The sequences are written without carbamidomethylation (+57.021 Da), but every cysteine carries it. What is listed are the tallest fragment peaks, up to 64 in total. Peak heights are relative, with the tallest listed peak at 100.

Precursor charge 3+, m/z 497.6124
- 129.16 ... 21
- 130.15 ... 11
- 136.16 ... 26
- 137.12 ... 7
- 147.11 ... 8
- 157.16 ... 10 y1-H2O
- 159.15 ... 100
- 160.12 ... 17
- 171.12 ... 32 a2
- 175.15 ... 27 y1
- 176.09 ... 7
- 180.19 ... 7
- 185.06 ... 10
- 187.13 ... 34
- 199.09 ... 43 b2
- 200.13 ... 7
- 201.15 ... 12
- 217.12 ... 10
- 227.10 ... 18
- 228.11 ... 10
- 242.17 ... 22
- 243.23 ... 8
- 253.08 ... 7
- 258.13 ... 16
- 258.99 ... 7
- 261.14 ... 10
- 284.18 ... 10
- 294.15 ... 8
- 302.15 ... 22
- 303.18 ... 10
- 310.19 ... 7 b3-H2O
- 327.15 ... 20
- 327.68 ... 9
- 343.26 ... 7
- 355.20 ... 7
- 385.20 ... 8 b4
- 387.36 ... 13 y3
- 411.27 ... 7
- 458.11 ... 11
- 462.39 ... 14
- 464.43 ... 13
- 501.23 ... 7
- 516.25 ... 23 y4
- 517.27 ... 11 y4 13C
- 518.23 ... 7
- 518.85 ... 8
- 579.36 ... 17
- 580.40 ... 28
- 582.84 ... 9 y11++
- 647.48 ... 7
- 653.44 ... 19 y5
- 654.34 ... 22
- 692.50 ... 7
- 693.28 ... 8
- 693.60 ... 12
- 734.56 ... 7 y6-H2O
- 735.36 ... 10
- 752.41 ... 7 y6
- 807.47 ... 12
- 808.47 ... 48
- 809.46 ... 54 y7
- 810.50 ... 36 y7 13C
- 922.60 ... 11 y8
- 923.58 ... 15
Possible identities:
#1 TPEGALIGVHEIVR 99%
Theoretical neutral mass: 1489.8253 Da; Precursor mass error: -6.6 ppm; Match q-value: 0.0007; From protein: phosphoglucomutase (alpha-D-glucose-1,6-bisphosphate-dependent) (AB1Y20_019771, A0AB34JVD1); Order not shown by the fragments: T1-P2, A5-L6, I12-V13

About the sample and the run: The sample is from Prymnesium parvum. Recorded for this sample: strain: 12B1; material: lyophilized cell pellet; extract: tryptic peptides (urea/SDS lysate). Protease for the digest: trypsin. Recorded with HCD fragmentation (instrument: Orbitrap Fusion). Fragment tolerance: 0.5 m/z.